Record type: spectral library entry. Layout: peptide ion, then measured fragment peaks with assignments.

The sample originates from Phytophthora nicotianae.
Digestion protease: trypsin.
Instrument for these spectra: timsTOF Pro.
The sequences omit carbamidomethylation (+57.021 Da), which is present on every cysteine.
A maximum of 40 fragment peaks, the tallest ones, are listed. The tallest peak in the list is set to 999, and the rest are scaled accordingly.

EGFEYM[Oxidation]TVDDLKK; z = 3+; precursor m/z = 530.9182
277.13: 149 | 422.14: 281 | 440.16: 97 | 445.17: 154 b4-H2O
458.23: 86 | 469.24: 124 | 474.25: 131 y8-H2O++ | 479.17: 94
498.46: 109 | 503.59: 76 | 505.18: 73 | 512.91: 77
564.79: 999 y9++ | 587.22: 82 FEYM[Oxidation] internal | 588.30: 572 | 611.30: 135
618.35: 378 y5 | 620.31: 155 y10-H2O++ | 620.80: 356 y10-NH3++ | 626.26: 113
658.26: 96 | 684.83: 104 | 699.42: 77 y6-H2O | 703.35: 259
717.31: 81 | 717.41: 199 y6 | 800.45: 97 y7-H2O | 818.46: 642 y7
883.43: 230 | 901.53: 83 | 965.49: 573 y8 | 1062.45: 83
1064.57: 211 y9-CH4SO | 1111.54: 186 y9-NH3 | 1193.62: 112 | 1257.61: 455 y10
1386.67: 125 y11-H2O | 1453.48: 90 | 1461.70: 342 y12 | 2179.16: 83
Confidence: almost certain, 99%